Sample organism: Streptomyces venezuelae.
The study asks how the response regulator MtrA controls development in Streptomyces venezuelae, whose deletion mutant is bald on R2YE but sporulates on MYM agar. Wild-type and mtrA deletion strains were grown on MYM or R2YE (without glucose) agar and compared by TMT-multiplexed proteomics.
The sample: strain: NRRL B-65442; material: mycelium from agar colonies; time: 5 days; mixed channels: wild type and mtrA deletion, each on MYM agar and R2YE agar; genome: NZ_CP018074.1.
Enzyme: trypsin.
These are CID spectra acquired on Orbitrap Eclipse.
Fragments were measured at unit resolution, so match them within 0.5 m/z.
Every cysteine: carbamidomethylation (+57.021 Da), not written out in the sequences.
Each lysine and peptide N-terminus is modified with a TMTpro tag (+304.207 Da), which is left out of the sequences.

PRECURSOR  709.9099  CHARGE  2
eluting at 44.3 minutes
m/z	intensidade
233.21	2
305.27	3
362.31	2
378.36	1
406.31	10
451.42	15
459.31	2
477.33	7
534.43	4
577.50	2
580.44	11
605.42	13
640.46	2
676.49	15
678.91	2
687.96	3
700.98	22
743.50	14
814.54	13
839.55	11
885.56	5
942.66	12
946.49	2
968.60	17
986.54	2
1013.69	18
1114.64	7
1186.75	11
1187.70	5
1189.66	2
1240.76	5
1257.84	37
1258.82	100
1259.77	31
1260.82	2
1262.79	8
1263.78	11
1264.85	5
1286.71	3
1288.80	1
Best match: TAGAAYEK [0.99]
Mods: only the fixed ones | Chemical formula: C51[13C]14H105N11[15N]4O19 | Calculated monoisotopic mass: 1417.8062 Da | From protein: Molybdate ABC transporter substrate-binding protein (modA, A0A5P2DF00) | Measured neutral mass: 1417.805 Da
Explained peaks: 378.36 (a1); 406.31 (b1); 451.42 (y1); 459.31 (b2-18); 477.33 (b2); 534.43 (b3); 580.44 (y2); 605.42 (b4); 676.49 (b5); 700.98 (precursor-18(2+)); 743.50 (y3); 814.54 (y4); 839.55 (b6); 885.56 (y5); 942.66 (y6); 968.60 (b7); 1013.69 (y7)